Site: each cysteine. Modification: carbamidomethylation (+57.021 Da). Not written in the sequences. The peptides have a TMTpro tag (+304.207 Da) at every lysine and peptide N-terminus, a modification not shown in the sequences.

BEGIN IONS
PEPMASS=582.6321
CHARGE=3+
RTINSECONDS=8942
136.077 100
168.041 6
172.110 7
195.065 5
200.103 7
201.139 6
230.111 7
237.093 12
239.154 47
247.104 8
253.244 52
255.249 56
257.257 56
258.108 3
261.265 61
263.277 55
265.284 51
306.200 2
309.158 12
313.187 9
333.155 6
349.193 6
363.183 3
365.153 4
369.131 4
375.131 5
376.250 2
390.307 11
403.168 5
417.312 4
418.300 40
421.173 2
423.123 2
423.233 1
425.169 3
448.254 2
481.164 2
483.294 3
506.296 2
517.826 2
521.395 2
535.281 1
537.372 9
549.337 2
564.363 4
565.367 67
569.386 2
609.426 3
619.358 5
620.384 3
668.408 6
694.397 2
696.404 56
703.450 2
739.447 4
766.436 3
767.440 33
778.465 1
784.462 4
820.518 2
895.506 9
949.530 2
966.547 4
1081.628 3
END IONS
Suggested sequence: LFMAQALQEYNN [0.99]
Elemental formula: C72[13C]7H121N17[15N]2O23S; Theoretical neutral mass: 1744.8779 Da; Species: Cricetulus griseus; Residues the ladder does not order: L7-Y10
What each peak is:
- y2, 247.104
- b1, 418.300
- b2, 565.367
- b3, 696.404
- b4, 767.440
- b5, 895.506
- b6, 966.547
- a1, 390.307
- a2, 537.372
- a3, 668.408
- a4, 739.447
- internal QAL, 313.187
- internal QEY, 421.173
- immonium Y, 136.077

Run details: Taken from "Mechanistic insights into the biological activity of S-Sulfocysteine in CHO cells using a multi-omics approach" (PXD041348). Taxonomy: Cricetulus griseus. Conditions of this sample: run type: fraction series; strain: CHO-K1 GS; material: cells; extract: tryptic peptides, high pH reversed-phase fraction; fraction: fraction 3. For digestion, trypsin was used. Measurements were performed with timsTOF Pro as the instrument.